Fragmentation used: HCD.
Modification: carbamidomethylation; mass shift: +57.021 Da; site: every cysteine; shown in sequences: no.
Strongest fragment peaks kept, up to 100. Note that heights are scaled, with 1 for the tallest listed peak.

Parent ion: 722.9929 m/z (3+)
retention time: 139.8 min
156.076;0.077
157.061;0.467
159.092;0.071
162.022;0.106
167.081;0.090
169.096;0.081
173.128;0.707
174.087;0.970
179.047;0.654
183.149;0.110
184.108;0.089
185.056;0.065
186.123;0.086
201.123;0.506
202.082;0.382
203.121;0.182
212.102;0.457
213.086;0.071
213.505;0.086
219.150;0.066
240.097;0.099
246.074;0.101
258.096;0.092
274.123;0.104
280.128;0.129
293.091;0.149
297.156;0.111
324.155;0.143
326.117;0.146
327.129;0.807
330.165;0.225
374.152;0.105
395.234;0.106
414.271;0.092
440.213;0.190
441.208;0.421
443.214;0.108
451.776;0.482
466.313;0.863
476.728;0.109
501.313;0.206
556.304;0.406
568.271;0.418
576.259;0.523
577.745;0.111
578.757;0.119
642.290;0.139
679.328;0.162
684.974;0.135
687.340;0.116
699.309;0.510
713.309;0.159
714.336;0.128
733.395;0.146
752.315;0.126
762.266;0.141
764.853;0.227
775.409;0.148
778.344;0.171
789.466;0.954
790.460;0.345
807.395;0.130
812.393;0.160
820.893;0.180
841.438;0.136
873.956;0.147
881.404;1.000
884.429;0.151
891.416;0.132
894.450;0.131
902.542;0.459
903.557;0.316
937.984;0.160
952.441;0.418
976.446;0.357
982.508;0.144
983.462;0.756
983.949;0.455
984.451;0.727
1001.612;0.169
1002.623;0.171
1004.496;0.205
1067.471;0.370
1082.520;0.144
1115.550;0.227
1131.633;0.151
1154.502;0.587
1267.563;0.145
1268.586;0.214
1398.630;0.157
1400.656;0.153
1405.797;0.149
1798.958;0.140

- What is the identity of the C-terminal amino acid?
  C (cysteine).

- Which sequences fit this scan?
  NSPNDLQMLSDAPAHHLFC
Estimated confidence: high, 99%

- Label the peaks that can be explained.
  a2+: 174.087
y1+: 179.047
b2-NH3+: 185.056
b2+: 202.082
y2+: 326.117
int PND: 327.129
int PNDL: 440.213
y7++: 441.208
int PAHH: 443.214
y8++: 476.728
int PNDLQ: 568.271
y4+: 576.259
y10++: 577.745
int PNDLQM: 699.309
y5+: 713.309
b7-NH3+: 752.315
y7+: 881.404
y8+: 952.441
y17++: 983.462
y9+: 1067.471
y10+: 1154.502
y12+: 1398.630

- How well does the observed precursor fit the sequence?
  Theoretical m/z 722.9947; mass error -2.5 ppm.